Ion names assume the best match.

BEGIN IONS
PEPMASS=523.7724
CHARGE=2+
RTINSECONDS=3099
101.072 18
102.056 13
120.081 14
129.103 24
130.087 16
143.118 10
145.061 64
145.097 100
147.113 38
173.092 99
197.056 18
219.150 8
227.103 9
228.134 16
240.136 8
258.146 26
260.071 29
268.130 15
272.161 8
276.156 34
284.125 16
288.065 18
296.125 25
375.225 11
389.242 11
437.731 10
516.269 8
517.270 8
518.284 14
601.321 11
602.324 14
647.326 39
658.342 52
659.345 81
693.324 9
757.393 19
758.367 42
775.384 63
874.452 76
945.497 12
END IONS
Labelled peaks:
147.11  y1
276.16  y2
389.24  y3
518.28  y4
647.33  y5
775.38  y6
874.45  y7
437.73  y7^2
945.50  y8
173.09  b2
272.16  b3
129.10  y1-18
130.09  y1-17
258.15  y2-18
145.10  a2
228.13  internal-VQ
101.07  immonium Q
102.06  immonium E
Candidates, best first:
#1 TAVQEELEK, probability 0.99
Modifications: none
Theoretical neutral mass: 1045.5292 Da
Precursor mass error: +1.0 ppm
Matched intensity: 56%
Cleavages seen: 8 of 8
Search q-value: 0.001
Cleavage: one end was not made by the enzyme

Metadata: Experimental condition: organism: Gallus gallus; fraction: high-pH fraction 7. The protein sample was treated with trypsin for digestion. Setup: Q Exactive, HCD.